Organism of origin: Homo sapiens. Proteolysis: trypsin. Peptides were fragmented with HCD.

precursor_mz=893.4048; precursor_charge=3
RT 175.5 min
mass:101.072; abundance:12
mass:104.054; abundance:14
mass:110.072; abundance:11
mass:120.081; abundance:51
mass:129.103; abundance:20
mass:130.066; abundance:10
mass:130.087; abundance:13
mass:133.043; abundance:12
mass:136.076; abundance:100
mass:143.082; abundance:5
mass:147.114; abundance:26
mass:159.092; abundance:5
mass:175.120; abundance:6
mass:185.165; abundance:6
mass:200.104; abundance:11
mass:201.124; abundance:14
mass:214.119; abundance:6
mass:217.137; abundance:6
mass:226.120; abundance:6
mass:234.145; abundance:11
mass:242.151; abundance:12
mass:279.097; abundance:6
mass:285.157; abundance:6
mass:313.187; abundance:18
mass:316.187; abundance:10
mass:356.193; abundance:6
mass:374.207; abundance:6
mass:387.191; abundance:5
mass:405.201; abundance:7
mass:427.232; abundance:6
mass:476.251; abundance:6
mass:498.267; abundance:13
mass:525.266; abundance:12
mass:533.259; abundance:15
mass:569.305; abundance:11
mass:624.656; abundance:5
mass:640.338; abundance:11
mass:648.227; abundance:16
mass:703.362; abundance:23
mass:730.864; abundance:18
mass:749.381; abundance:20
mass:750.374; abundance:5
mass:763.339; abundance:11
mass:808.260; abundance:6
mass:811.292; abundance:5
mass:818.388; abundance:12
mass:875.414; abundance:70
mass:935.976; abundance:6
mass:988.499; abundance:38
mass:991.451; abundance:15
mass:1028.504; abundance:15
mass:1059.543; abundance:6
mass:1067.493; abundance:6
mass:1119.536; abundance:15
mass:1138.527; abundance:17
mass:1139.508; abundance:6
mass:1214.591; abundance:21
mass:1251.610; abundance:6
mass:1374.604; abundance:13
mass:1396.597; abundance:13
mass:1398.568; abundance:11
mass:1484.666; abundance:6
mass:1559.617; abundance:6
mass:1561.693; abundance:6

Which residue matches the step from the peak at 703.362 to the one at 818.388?
Observed 115.026, residue mass 115.027, matched to aspartate (D).

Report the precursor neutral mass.
Neutral mass: 2677.193 Da; formula: (m/z − 1.00728) × 3.

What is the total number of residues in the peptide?
Peptide length = 23 residues.

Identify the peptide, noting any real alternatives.
QALYLC[Carbamidomethyl]PSTC[Carbamidomethyl]SDYMLGDGIQEEK - almost certain, 98%

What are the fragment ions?
101.072 a1; 104.054 M immonium; 129.103 y1-H2O; 130.066 y2-NH3²⁺; 130.087 y1-NH3; 133.043 C(cam) immonium; 136.076 Y immonium; 147.114 y1; 200.104 b2; 242.151 IQ internal; 279.097 DY internal; 313.187 b3; 387.191 y3-H2O; 405.201 y3; 476.251 b4; 533.259 y4; 648.227 PSTC[Carbamidomethyl]SD internal; 703.362 y6; 818.388 y7; 875.414 y8; 988.499 y9; 1119.536 y10; 1396.597 b12; 1484.666 y13